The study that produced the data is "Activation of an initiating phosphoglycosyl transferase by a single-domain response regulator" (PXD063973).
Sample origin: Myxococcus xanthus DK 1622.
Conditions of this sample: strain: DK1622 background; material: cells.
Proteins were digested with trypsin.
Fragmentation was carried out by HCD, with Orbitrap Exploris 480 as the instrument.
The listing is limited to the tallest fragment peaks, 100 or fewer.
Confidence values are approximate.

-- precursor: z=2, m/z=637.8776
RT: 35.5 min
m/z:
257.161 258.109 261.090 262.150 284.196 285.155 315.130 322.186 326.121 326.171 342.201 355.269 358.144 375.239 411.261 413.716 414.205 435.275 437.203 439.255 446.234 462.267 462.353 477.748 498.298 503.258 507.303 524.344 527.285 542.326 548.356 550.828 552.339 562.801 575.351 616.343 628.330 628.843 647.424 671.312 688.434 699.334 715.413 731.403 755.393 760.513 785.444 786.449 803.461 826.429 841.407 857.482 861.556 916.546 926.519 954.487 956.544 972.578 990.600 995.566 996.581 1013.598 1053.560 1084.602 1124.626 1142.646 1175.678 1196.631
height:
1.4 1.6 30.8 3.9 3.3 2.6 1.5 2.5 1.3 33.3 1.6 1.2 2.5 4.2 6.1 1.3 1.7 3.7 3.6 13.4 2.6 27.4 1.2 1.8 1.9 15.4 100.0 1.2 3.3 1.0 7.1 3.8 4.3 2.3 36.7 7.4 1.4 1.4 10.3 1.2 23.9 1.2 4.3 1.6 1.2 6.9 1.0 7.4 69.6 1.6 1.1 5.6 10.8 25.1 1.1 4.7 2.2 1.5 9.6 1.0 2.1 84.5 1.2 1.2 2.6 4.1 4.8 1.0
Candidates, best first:
  VGQETLVLLFR (good)
PTMs: none; Chemical formula: C59H99N15O16; Precursor mass error: +1.0 ppm; Share of listed intensity explained: 10%; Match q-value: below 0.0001; Protein's organism: Myxococcus xanthus; Observed mass: 1273.741 Da; Stretches of unproven order: G2-Q3, F10-R11
Matched peaks: 257.161 (a3), 285.155 (b3), 322.186 (y2), 435.275 (y3), 548.356 (y4), 550.828 (y9-H2O++), 628.330 (b6), 647.424 (y5), 760.513 (y6), 861.556 (y7), 990.600 (y8), 1175.678 (y10)
Probably co-isolated: MEPLDILSLSR, 2+, precursor 637.34. Ions: 261.090 (b2), 262.150 (y2), 358.144 (b3), 462.267 (y4), 575.351 (y5), 688.434 (y6), 699.334 (b6), 803.461 (y7), 916.546 (y8), 1013.598 (y9), 1142.646 (y10)